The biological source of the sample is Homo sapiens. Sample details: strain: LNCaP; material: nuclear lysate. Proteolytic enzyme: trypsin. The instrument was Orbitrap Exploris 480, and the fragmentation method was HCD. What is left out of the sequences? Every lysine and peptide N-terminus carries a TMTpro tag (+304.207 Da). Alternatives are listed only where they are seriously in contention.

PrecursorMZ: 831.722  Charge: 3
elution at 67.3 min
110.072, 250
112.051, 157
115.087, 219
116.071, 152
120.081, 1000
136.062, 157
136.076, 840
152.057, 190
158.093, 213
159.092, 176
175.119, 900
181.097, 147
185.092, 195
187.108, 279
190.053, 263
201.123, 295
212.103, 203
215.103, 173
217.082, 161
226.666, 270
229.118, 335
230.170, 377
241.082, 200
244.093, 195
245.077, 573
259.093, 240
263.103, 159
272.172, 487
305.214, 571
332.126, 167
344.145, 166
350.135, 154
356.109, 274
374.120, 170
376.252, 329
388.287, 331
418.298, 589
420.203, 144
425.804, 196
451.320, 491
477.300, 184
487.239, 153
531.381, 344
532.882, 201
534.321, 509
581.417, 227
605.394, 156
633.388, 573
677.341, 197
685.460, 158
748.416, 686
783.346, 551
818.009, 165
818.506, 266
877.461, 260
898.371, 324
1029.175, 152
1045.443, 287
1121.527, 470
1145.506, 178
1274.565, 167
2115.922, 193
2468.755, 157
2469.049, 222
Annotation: [(120.081, "Imm-F"), (158.093, "y1-NH3"), (175.119, "y1"), (305.214, "whole tag"), (332.126, "internal FDS-H2O"), (344.145, "internal VDE"), (350.135, "internal FDS"), (356.109, "internal DEE-H2O"), (374.120, "internal DEE"), (376.252, "b1"), (420.203, "y3"), (477.300, "b2"), (534.321, "b3"), (605.394, "a4"), (633.388, "b4"), (748.416, "b5"), (783.346, "y6"), (877.461, "b6"), (898.371, "y7"), (1045.443, "y8"), (1121.527, "b8")]
Top hit: ATGVDEEDVEVFDSFENMR (0.99)
Modifications: only the fixed ones
Formula: C100[13C]7H162N24[15N]2O40S
Explained intensity: 42%
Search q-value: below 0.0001
Measured neutral mass: 2492.144 Da
Residues whose order the peaks leave open: E7-D8, V9-V11, S14-E16, N17-M18